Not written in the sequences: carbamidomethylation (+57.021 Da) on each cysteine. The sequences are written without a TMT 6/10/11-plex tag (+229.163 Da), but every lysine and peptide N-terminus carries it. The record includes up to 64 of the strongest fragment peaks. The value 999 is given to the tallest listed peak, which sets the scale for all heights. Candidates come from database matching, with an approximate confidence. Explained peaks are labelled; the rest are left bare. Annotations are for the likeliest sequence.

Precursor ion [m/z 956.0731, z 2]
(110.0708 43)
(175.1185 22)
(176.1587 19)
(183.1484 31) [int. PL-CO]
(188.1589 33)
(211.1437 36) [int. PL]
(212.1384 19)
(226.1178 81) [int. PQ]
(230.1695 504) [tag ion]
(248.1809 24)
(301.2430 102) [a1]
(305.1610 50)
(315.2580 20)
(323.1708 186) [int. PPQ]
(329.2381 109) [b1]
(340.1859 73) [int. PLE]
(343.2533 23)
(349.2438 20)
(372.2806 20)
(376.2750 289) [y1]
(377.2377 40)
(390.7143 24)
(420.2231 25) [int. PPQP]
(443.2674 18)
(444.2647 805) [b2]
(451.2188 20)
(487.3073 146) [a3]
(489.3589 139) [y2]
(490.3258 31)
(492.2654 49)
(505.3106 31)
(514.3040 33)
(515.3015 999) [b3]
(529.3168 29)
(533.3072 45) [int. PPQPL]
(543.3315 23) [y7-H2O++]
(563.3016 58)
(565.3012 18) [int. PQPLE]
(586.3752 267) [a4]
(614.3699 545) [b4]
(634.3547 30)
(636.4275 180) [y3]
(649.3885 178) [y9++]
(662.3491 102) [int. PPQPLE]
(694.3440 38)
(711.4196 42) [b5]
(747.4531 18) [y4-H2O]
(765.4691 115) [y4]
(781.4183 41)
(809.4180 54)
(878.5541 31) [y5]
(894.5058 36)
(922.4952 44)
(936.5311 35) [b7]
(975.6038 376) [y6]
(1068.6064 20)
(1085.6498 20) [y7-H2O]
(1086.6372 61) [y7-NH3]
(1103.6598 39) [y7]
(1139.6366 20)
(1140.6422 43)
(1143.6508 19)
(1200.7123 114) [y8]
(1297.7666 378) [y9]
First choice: VDAVPPQPLEFLK
Reliability: confident, 99%
Modifications: only the fixed ones
Matched intensity: 86%
Species: Mus musculus

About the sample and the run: Species listed for the study: Homo sapiens and Mus musculus. The proteins had been digested by trypsin. The experiment used HCD for fragmentation.